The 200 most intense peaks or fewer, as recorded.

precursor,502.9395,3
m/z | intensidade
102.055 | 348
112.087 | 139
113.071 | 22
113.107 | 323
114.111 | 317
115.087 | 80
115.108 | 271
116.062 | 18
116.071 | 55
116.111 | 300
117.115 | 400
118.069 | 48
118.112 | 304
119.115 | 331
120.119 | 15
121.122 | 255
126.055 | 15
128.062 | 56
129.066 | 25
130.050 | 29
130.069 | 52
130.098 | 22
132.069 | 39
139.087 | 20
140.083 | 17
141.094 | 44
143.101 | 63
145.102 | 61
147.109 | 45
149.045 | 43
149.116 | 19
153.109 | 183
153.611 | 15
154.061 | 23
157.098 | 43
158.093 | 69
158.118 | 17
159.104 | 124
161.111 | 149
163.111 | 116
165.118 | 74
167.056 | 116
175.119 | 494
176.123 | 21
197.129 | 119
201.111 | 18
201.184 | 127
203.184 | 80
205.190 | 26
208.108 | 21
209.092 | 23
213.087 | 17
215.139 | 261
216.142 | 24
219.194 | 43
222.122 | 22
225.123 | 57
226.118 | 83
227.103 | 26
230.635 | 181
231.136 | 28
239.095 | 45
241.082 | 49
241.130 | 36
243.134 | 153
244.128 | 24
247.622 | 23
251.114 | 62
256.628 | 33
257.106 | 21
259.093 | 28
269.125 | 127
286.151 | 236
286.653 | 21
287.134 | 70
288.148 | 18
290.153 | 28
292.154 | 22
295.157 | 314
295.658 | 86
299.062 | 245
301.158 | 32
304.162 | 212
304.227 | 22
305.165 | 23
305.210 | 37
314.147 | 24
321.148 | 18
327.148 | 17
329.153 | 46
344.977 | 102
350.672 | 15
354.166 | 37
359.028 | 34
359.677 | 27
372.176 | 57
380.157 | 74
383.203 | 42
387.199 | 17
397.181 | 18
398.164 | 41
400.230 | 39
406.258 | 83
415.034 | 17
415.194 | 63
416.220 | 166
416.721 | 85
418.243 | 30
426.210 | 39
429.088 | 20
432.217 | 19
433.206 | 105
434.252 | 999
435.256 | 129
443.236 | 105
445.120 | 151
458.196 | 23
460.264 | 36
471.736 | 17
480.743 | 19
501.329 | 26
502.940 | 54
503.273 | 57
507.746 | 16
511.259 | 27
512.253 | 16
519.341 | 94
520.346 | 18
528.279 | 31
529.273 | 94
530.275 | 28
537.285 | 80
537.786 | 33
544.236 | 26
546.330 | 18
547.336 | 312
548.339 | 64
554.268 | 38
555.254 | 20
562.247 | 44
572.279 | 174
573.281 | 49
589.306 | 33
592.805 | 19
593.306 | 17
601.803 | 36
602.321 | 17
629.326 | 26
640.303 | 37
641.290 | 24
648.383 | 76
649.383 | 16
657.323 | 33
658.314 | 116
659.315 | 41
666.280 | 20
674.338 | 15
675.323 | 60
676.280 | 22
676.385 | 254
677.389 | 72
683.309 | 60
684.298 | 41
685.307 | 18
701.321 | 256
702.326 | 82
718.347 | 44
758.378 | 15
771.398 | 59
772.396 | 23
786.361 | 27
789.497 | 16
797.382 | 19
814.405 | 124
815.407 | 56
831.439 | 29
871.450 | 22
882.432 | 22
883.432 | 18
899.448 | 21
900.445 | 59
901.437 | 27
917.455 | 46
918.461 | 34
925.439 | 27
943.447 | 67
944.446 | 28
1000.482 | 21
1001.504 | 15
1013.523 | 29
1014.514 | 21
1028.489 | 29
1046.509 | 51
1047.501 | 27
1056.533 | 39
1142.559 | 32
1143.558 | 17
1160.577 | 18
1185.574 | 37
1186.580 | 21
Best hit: [+304.2054]-ELEIEERER (prob. 99%)
Mods: an iTRAQ 8-plex tag on the N-terminus; Formula: C56[13C]7H107N18[15N]O23; Precursor error: -1.7 ppm; Matched intensity: 63%; Cleavages seen: 8 of 8; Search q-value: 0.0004; Order not shown by the fragments: none
Matched peaks: b1 at 434.252 | y1 at 175.119 | reporter at 117.115 | imm E at 102.055 | reporter at 119.115 | reporter at 113.107 | reporter at 114.111 | y4 2+ at 295.157 | b2 at 547.336 | reporter at 118.112 | reporter at 116.111 | reporter at 115.108 | internal LE-CO at 215.139 | y5-NH3 at 701.321 | reporter at 121.122 | b3 at 676.385 | y2-H2O at 286.151 | y2 at 304.162 | y3 2+ at 230.635 | y4-NH3 at 572.279 | y6 2+ at 416.220 | internal LE at 243.134 | imm R-NH3 at 112.087 | b1 M+1 at 435.256 | y6-NH3 at 814.405 | y3-NH3 at 443.236 | a2 at 519.341 | y4 2+ M+1 at 295.658 | y6 2+ M+1 at 416.721 | a1 at 406.258 | y5-NH3 M+1 at 702.326 | y8 2+ at 537.285 | a3 at 648.383 | b3 M+1 at 677.389 | y2-NH3 at 287.134 | y1-NH3 at 158.093 | y7-NH3 at 943.447 | b2 M+1 at 548.339 | internal EER at 415.194 | internal LE-H2O at 225.123 | internal EIE at 372.176 | precursor 3+ M+1 at 503.273 | y6-NH3 M+1 at 815.407 | precursor 3+ at 502.940 | internal EE-H2O at 241.082 | y4-NH3 M+1 at 573.281 | y5 at 718.347 | y8-NH3 at 1056.533 | internal EIE-H2O at 354.166 | cleaved tag at 305.210 | y3 at 460.264 | y8 2+ M+1 at 537.786 | y4 at 589.306 | y8-H2O 2+ at 528.279 | y6 at 831.439 | y7-NH3 M+1 at 944.446 | y3 2+ M+1 at 231.136 | internal EE at 259.093 | y5 2+ at 359.677 | internal EERE at 544.236 | internal LE-CO M+1 at 216.142 | y2 M+1 at 305.165 | y3-NH3 2+ at 222.122 | y1 M+1 at 176.123 | y7 2+ at 480.743 | internal EER-H2O at 397.181 | a2 M+1 at 520.346 | y7-H2O 2+ at 471.736 | a3 M+1 at 649.383 | y5-H2O 2+ at 350.672 | reporter at 120.119

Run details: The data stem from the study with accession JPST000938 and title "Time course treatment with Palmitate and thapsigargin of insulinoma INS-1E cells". Sample from Rattus rattus. Sample conditions: material: INS-1E insulinoma cells; strain: INS-1E. The digesting enzyme was trypsin. Run on LTQ Orbitrap Velos, fragmented with HCD.